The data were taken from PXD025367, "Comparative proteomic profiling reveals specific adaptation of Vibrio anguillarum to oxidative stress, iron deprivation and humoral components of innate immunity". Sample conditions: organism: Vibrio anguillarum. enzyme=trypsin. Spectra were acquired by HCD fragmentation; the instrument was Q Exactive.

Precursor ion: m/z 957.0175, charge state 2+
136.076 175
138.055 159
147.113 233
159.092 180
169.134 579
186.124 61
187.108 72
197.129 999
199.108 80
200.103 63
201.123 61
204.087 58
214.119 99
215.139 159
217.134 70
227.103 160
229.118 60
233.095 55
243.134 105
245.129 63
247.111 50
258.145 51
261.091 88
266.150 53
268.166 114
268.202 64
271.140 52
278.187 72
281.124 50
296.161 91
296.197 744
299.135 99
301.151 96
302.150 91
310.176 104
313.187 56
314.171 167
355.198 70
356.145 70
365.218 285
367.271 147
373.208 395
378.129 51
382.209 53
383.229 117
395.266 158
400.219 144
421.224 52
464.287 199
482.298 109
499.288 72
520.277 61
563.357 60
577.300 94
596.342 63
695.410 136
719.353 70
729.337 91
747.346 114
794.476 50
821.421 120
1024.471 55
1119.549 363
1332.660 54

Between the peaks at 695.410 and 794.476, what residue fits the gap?
gap=99.066; residue=valine (V); residue mass=99.068

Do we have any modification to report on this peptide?
No, none.

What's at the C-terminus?
The residue is lysine (K).

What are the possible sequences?
VPVVSVNVPGGSPFGFPEK (confident, 99%)

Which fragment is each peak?
y1 (147.113); a2 (169.134); int. VN-CO (186.124); int. VS (187.108); b2 (197.129); int. PE-CO (199.108); int. VN (214.119); int. PF-CO (217.134); int. PE (227.103); int. PF (245.129); y2-H2O (258.145); a3 (268.202); b3-H2O (278.187); b3 (296.197); int. PGGS (299.135); int. SVN (301.151); int. PFG (302.150); int. VNV (313.187); y3-H2O (355.198); a4 (367.271); y3 (373.208); int. PVVS (383.229); b4 (395.266); int. VSVN (400.219); b5-H2O (464.287); b5 (482.298); y4 (520.277); b6-H2O (563.357); y5 (577.300); int. PVVSVN (596.342); b7 (695.410); b8 (794.476); y7 (821.421); y11 (1119.549); y13 (1332.660)

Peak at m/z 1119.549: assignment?
mz=1119.549; ion=y11; description=the last 11 residues (PGGSPFGFPEK), charge 1+

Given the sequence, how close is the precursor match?
The theoretical m/z is 957.0120, which gives an error of +5.7 ppm.